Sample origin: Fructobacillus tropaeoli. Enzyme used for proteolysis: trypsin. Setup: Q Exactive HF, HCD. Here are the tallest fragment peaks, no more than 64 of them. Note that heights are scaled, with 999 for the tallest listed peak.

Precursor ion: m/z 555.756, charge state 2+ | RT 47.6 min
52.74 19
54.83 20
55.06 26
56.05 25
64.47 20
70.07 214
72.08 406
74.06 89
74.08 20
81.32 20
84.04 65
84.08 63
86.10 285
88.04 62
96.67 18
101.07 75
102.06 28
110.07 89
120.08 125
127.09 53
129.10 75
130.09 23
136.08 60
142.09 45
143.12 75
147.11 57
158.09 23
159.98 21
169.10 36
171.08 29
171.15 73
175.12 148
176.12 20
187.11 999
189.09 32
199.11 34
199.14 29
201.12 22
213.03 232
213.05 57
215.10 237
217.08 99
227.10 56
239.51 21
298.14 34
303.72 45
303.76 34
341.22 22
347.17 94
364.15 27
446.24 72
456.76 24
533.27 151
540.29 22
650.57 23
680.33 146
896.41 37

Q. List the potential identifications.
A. DVTDFSVGDR, probability 99%

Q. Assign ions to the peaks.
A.
- 175.12: y1
- 347.17: y3
- 446.24: y4
- 533.27: y5
- 680.33: y6
- 896.41: y8
- 215.10: b2
- 158.09: y1-17
- 298.14: b3-18
- 88.04: a1
- 187.11: a2
- 189.09: internal TD-28
- 201.12: internal VT
- 217.08: internal TD
- 364.15: internal TDF
- 72.08: V immonium
- 74.06: T immonium
- 120.08: F immonium
- 176.12: y1 iso1

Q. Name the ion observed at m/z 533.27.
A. The ion y5 accounts for m/z 533.27: the last 5 residues (SVGDR), charge 1+.